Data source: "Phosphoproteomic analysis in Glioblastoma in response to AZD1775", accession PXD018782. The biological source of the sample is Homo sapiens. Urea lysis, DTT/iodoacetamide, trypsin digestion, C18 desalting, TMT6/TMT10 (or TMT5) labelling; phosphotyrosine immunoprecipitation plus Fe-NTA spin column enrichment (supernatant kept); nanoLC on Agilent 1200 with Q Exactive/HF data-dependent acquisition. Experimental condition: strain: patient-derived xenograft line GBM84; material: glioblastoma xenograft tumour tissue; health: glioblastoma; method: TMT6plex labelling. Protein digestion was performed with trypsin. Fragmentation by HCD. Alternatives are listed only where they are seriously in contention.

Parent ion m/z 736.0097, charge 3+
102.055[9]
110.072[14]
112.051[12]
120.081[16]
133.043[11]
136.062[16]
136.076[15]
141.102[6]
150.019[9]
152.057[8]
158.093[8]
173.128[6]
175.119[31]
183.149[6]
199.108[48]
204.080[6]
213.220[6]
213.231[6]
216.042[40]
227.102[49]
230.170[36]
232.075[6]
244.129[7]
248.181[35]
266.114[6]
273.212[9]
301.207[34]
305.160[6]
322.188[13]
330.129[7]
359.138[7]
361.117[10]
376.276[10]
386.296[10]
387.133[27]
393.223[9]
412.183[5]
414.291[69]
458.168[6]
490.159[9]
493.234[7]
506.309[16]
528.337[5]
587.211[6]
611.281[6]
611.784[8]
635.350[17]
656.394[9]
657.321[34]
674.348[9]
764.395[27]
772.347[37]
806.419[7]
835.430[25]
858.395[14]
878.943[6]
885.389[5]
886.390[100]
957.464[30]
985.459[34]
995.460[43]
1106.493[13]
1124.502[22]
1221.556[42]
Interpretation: [TMT6plex]-ALY[Phospho]DNVPEC[Carbamidomethyl]AEELAFR
Probability: 99%
Elemental formula: C91[13C]4H146N22[15N]O33PS
Theoretical neutral mass: 2205.0016 Da
Precursor mass error: +2.6 ppm
Bond coverage: 15 of 15
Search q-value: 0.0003
From protein: Enhancer of filamentation 1 (NEDD9, Q14511)
Protein positions: 10-25
Taxon: Homo sapiens
Neutral mass: 2205.007 Da
Order taken from the database: none
Annotation: 102.06 imm. E | 120.08 imm. F | 133.04 imm. C(cam) | 136.08 imm. Y | 158.09 y1-17 | 175.12 y1 | 199.11 int(PE-28) | 204.08 int(C[Carbamidomethyl]A-28) | 216.04 imm. Y(ph) | 227.10 int(PE) | 230.17 intact tag | 232.08 int(C[Carbamidomethyl]A) | 273.21 a1 | 301.21 b1 | 305.16 y2-17 | 322.19 y2 | 330.13 int(AEE) | 361.12 int(EC[Carbamidomethyl]A) | 386.30 a2 | 387.13 int(PEC[Carbamidomethyl]) | 393.22 y3 | 414.29 b2 | 458.17 int(PEC[Carbamidomethyl]A) | 490.16 int(EC[Carbamidomethyl]AE) | 506.31 y4 | 587.21 int(PEC[Carbamidomethyl]AE) | 611.28 y10^2 | 611.78 y10^2 iso1 | 635.35 y5 | 657.32 b3 | 764.40 y6 | 772.35 b4 | 835.43 y7 | 858.40 a5 | 886.39 b5 | 957.46 a6 | 985.46 b6 | 995.46 y8 | 1106.49 y9-18 | 1124.50 y9 | 1221.56 y10